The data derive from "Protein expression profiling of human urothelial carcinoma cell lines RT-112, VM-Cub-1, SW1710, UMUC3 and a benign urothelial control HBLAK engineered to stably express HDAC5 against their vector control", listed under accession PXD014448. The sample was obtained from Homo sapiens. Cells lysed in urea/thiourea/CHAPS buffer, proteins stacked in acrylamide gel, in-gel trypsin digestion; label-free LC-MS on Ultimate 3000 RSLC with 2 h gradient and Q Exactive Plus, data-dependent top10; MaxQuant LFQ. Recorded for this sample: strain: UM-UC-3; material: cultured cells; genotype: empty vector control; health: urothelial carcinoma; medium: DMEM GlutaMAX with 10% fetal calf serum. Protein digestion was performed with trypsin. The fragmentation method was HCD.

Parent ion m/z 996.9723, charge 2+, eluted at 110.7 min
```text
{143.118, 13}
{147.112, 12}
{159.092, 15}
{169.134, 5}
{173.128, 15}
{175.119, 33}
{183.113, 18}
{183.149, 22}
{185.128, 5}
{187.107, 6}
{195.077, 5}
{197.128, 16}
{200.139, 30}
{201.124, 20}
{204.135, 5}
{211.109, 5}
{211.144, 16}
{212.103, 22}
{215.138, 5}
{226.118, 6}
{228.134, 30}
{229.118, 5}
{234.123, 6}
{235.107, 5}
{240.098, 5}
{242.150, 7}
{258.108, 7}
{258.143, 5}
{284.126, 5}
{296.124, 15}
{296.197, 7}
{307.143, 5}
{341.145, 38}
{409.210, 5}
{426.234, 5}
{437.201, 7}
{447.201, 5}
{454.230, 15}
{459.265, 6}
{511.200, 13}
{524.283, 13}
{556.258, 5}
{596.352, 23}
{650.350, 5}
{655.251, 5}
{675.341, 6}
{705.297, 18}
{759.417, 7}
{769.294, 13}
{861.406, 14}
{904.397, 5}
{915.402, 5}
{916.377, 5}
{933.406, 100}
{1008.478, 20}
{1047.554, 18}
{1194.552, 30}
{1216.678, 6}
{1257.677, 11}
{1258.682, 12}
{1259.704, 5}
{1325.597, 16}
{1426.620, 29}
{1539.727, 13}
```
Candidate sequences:
1. (cam)-GPELLTMWFGESEANVR (0.70)
2. something unlisted (0.30)
Neutral mass: 1991.930 Da
Fragment assignments: 175.119 = y1+, 459.265 = y4+, 675.341 = y6+, 861.406 = y8+, 1008.478 = y9+, 1194.552 = y10+, 1325.597 = y11+, 1539.727 = y13+, 212.103 = b2+, 341.145 = b3+, 454.230 = b4+, 650.350 = b6-H2O+, 426.234 = a4+, 159.092 = W immonium